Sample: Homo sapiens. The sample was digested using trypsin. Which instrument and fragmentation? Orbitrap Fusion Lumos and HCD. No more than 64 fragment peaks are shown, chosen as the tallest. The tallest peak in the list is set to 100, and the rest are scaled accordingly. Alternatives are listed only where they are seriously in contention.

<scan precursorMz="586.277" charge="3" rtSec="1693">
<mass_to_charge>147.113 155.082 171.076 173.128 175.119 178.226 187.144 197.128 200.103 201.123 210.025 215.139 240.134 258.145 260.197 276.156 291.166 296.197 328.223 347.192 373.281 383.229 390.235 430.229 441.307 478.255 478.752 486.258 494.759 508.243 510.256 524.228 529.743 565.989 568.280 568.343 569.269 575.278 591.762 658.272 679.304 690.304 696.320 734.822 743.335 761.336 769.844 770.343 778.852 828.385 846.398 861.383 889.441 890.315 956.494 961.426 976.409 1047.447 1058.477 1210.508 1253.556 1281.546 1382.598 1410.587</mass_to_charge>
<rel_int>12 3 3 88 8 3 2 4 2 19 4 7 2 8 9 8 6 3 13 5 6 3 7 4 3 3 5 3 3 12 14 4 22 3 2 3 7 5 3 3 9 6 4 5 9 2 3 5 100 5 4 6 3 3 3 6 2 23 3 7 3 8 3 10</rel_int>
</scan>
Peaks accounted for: y1 +K (147.113), y2 +E (276.156), y3 +A (347.192), y4 +Y (510.256), y6 +AD (696.320), y11++ (679.304), y12++ +Q (743.335), y13++ +A (778.852), y14++ +V (828.385), b2 +TV (201.123), y2-H2O (258.145), y12-NH3++ (734.822), y13-H2O++ (769.844), y13-NH3++ (770.343), a2 (173.128), int AQ (200.103)
Sequence: TVAQNERFDADYAEK
Est. probability: 99%
Alternative assignments: none found
PTMs: none | Molecular formula: C75H113N21O28 | Calculated mass: 1755.8064 Da | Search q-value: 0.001 | Observed mass: 1755.809 Da